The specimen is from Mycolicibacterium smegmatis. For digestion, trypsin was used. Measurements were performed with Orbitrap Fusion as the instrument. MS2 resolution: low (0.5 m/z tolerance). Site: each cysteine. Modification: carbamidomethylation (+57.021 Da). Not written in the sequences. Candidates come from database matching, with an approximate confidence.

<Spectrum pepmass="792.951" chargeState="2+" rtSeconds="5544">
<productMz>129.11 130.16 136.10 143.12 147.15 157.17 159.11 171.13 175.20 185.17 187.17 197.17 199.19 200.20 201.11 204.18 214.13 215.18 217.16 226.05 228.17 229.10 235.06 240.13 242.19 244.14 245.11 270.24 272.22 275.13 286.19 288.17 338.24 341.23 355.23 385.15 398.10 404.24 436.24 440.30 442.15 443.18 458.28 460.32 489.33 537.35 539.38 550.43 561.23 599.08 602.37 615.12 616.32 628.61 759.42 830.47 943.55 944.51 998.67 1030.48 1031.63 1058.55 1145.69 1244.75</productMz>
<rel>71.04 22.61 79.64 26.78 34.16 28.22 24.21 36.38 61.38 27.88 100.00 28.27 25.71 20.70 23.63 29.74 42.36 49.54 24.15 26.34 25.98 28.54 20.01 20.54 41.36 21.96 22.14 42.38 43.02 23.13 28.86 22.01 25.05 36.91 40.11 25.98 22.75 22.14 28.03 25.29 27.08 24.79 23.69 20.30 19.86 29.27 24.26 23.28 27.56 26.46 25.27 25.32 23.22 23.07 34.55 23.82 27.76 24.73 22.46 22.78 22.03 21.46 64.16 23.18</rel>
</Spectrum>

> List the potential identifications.
GLVAVSDLASSSLLPR - 99%

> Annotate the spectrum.
m/z 143.12: a2
m/z 157.17: y1-H2O
m/z 171.13: b2
m/z 175.20: y1
m/z 242.19: a3
m/z 270.24: b3
m/z 272.22: y2
m/z 341.23: b4
m/z 385.15: y3
m/z 440.30: b5
m/z 759.42: y7
m/z 830.47: y8
m/z 943.55: y9
m/z 1058.55: y10
m/z 1145.69: y11
m/z 1244.75: y12

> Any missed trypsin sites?
Missed cleavages: none.